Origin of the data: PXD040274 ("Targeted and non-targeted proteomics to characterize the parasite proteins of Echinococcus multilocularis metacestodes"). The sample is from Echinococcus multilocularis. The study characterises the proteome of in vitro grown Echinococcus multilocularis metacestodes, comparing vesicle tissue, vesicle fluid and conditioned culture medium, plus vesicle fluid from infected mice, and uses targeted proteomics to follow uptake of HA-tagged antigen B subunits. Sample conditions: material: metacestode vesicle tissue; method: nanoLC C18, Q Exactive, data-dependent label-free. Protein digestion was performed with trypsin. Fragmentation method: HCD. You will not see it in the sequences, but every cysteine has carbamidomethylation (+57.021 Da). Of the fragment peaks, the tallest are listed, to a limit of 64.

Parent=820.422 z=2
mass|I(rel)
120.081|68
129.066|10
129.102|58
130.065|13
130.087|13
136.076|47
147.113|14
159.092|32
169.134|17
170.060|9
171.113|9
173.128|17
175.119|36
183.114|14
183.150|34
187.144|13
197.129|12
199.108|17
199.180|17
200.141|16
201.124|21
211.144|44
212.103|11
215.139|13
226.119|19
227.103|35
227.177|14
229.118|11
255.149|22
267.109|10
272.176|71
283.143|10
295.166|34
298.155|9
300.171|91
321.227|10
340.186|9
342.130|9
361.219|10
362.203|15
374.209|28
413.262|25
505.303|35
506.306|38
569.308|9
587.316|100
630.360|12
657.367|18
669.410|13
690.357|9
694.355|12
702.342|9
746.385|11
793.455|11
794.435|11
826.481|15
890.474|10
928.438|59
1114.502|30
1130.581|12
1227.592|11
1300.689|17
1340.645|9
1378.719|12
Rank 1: WLLLGEPEDPQAGSK - confident, 99%
Modifications: none | Explained intensity: 36% | Bonds covered: 8 of 14 | Protein's organism: Echinococcus multilocularis | Order not shown by the fragments: W1-L2, G5-E6, P7-E8, P10-Q11, A12-S14
Peak labels:
  587.316 y6
  300.171 b2
  272.176 a2
  928.438 y9
  129.102 y1-H2O
  159.092 imm. W
  1114.502 y11
  362.203 y4
  147.113 y1
  130.087 y1-NH3
  1227.592 y12
  702.342 y7
  342.130 int. PED
  569.308 y6-H2O